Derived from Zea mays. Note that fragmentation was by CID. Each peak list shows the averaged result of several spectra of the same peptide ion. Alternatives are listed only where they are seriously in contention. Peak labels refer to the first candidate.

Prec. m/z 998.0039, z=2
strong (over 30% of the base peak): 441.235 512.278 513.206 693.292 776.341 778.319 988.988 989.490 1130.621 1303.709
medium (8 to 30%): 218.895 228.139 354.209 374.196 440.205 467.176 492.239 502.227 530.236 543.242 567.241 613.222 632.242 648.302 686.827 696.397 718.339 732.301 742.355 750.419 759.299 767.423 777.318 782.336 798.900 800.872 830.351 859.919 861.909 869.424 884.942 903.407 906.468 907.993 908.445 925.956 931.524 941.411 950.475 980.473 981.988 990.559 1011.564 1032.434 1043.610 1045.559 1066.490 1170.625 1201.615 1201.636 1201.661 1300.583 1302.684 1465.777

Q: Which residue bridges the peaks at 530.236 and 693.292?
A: The match is tyrosine (Y): gap 163.056, residue mass 163.063.

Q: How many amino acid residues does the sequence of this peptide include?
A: A total of 19 residues.

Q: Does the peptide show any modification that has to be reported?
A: No, there is none to report.

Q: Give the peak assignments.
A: 228.139 (b(2)), 354.209 (y(3)), 441.235 (y(4)), 512.278 (y(5)), 513.206 (b(5)-NH3), 530.236 (b(5)), 693.292 (b(6)), 696.397 (y(7)), 767.423 (y(8)), 776.341 (b(7)-H2O), 777.318 (b(7)-NH3), 798.900 (y(15)(2+)), 988.988 (parent-H2O(2+)), 989.490 (parent-NH3(2+)), 1043.610 (y(10)), 1130.621 (y(11)), 1201.661 (y(12)), 1302.684 (y(13)), 1465.777 (y(14))

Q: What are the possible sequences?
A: QVGNMYTASLYAALASVVH
Posterior probability: 0.99

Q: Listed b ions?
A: b2, b5 and b6.